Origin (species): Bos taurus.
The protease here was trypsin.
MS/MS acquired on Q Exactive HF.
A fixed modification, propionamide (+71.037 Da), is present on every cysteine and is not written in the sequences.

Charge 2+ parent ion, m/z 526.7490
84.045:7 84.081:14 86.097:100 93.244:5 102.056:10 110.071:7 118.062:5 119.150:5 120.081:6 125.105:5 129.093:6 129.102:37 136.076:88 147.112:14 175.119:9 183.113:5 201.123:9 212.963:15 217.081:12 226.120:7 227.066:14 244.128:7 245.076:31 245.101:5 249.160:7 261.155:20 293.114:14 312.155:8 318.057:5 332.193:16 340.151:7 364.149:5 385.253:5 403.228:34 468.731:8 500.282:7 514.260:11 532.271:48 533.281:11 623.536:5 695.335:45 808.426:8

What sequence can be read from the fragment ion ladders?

A precursor at m/z 526.7490 with charge 2+ means a neutral mass of 1051.483 Da.

y ions read from the C-terminal end; the starting point is water plus a proton (19.018):
y1 147.112: +128.094 = K
y2 261.155: +114.043 = N
y3 332.193: +71.038 = A
y4 403.228: +71.035 = A
y5 532.271: +129.043 = E
y6 695.335: +163.064 = Y
y7 808.426: +113.091 = L/I
Delta (MH+ - last y): 244.06 = a gap that may be D + E (this step gives no order)

These steps get as far as [244.06]LYEAANK, leaving the gaps open. Any L could be I.

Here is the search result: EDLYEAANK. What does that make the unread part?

ED weighs 244.070, for the gap of 244.06.
The whole peptide comes to 1051.482 Da, against 1051.483 measured.

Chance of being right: 99%
Ion assignments: 147.11 (y1), 261.16 (y2), 332.19 (y3), 403.23 (y4), 532.27 (y5), 695.34 (y6), 808.43 (y7), 245.08 (b2), 129.10 (y1-H2O), 244.13 (y2-NH3), 514.26 (y5-H2O), 227.07 (b2-H2O), 340.15 (b3-H2O), 102.06 (a1), 217.08 (a2), 293.11 (internal-YE), 364.15 (internal-YEA), 84.05 (imm E-H2O), 84.08 (imm K-NH3), 86.10 (imm L/I), 136.08 (imm Y)